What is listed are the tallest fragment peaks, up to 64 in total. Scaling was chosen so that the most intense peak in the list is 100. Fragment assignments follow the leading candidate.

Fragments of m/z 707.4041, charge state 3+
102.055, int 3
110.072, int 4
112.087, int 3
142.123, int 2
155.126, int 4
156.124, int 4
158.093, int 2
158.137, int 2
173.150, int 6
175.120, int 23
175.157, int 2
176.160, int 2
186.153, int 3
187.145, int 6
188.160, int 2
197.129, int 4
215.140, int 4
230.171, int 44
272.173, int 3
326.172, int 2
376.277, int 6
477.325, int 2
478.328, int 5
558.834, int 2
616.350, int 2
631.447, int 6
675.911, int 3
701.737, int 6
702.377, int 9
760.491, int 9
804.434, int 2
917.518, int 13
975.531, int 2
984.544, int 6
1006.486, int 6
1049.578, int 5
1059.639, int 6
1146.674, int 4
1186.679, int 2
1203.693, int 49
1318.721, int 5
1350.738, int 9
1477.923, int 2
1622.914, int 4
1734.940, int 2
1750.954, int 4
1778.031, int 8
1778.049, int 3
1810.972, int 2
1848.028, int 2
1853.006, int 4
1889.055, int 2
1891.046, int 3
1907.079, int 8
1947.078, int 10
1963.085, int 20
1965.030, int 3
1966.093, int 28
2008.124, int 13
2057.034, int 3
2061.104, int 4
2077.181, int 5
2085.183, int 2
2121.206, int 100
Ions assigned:
  175.120 y1 +R
  631.447 y3 +K(+229.16)V
  760.491 y4 +E
  1059.639 y7 +GLE
  1146.674 y8 +S
  1203.693 y9 +G
  1318.721 y10 +D
  215.140 b2 +LT
  917.518 b6
  158.093 y1-NH3
  1889.055 y13-NH3
  197.129 b2-H2O
  326.172 b3-H2O
  187.145 a2
  701.737 p-NH3^3
  616.350 int EEK(+229.16)
  102.055 immonium E
  112.087 immonium R-NH3
  230.171 tag ion
Possible sequences:
- LTETK(+229.16)DGSGLEEK(+229.16)VR - 0.99
PTMs: a TMT 6/10/11-plex tag on K5 and a TMT 6/10/11-plex tag on K13
Formula: C85[13C]8H160N22[15N]2O31
Monoisotopic mass: 2119.1890 Da
Error: +0.7 ppm
Matched intensity: 37%
Backbone bonds with an ion: 8 of 14
Organism: Homo sapiens
Observed mass: 2119.190 Da
Order taken from the database: L1-T2, E3-K5, G9-E11, K13-V14

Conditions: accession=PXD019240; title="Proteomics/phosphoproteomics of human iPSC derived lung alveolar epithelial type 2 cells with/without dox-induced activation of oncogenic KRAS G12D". The sample was obtained from Homo sapiens. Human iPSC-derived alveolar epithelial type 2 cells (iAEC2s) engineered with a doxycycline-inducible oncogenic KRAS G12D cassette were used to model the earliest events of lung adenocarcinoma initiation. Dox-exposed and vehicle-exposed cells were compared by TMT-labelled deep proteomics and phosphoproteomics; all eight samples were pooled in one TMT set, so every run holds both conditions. Sample conditions: strain: iPSC line with NKX2-1 GFP and SFTPC tdTomato reporters; material: iPSC-derived alveolar epithelial type 2 cells; genotype: doxycycline-inducible KRAS G12D in AAVS1; extract: whole proteome; tmt mix: doxycycline vs vehicle. Proteolytic enzyme: trypsin. The experiment used Q Exactive HF-X as its mass spectrometer. The peak lists were processed by MaxQuant, which moves fragments of known charge to their 1+ m/z.